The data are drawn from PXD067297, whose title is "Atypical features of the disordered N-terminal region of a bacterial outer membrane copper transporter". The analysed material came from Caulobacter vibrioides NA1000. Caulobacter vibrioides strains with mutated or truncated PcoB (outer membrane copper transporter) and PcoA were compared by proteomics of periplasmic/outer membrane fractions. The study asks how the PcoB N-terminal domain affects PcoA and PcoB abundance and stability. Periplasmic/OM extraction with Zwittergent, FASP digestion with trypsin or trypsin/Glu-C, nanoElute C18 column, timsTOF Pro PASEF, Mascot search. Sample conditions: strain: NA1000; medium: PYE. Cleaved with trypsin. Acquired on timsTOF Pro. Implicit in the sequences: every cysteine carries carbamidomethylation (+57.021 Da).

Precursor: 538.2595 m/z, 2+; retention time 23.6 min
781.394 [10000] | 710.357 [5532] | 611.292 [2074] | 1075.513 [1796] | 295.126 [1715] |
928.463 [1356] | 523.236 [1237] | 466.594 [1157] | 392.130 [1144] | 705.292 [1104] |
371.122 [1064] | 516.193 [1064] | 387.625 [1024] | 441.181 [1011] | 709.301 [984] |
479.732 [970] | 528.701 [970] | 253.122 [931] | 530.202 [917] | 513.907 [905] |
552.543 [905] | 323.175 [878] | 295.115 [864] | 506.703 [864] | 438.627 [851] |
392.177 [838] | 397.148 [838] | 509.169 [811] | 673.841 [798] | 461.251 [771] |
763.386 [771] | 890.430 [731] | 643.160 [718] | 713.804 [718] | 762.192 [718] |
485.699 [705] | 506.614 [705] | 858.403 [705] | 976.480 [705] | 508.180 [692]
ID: NARPGDVAFE (confidence 99%)
Modified residues: none
Elemental formula: C46H70N14O16
Calculated monoisotopic mass: 1074.5094 Da
Intensity explained: 46%
Bond coverage: 5 of 9
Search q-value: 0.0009
Source protein: Feruloyl-CoA synthetase (CCNA_00395, A0A0H3C4G9)
Location: 180-189
Protein's organism: Caulobacter vibrioides
Measured neutral mass: 1074.504 Da
Order not shown by the fragments: N1-A2, R3-D6
Ion assignments: 295.126 = y2 | 611.292 = b6 | 710.357 = b7 | 763.386 = b8-H2O | 781.394 = b8 | 890.430 = y8 | 928.463 = b9 | 1075.513 = p